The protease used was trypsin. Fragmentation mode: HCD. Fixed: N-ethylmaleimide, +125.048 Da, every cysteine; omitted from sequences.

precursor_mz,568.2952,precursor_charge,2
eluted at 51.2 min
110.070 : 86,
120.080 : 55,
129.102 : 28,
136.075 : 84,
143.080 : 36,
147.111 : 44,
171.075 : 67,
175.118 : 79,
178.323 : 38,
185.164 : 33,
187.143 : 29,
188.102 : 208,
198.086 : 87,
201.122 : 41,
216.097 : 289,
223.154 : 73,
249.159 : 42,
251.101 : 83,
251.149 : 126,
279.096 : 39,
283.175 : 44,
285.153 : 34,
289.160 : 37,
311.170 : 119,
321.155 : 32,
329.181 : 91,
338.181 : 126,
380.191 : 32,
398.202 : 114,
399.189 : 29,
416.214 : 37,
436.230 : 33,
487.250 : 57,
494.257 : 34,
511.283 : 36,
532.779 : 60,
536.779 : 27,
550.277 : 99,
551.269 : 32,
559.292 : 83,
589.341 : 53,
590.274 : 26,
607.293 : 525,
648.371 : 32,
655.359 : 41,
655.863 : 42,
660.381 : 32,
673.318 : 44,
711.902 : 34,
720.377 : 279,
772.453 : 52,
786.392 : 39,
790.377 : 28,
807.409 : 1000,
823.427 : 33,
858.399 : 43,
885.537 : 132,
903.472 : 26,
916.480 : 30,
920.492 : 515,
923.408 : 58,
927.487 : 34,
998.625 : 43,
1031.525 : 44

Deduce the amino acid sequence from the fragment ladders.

The neutral mass of the precursor (m/z 568.2952, 2+) is 1134.576 Da.

y-ion ladder, read starting at the C-terminus, from H2O plus a proton (19.018):
y1 175.118: +156.100 = R
y2 289.160: +114.042 = N
y3 436.230: +147.070 = F
y4 550.277: +114.047 = N
y5 607.293: +57.016 = G
y6 720.377: +113.084 = L/I
y7 807.409: +87.032 = S
y8 920.492: +113.083 = L/I
Final y -> MH+: 215.09 = a gap that could be N + T, or Q + S

b series, N-terminal end first, starting from the mass of a proton (1.007):
b2 216.097: +215.090 = a gap that could be N + T, or Q + S
b3 329.181: +113.084 = L/I
b4 416.214: +87.033 = S

Together the steps give <215.090>LSLGNFNR, with each open stretch written as its mass. L is written for L/I.

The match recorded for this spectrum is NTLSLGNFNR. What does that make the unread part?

215.090: NT, 215.091 by calculation
Whole peptide: calculated 1134.578 Da, measured 1134.576.

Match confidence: firm
Peak annotations: 175.118 is y1, 289.160 is y2, 436.230 is y3, 550.277 is y4, 607.293 is y5, 720.377 is y6, 807.409 is y7, 920.492 is y8, 511.283 is y9^2, 216.097 is b2, 329.181 is b3, 416.214 is b4, 590.274 is y5-17, 790.377 is y7-17, 903.472 is y8-17, 198.086 is b2-18, 311.170 is b3-18, 398.202 is b4-18, 399.189 is b4-17, 188.102 is a2, 559.292 is p-18^2, 201.122 is internal-LS, 285.153 is internal-LGN, 120.080 is immonium F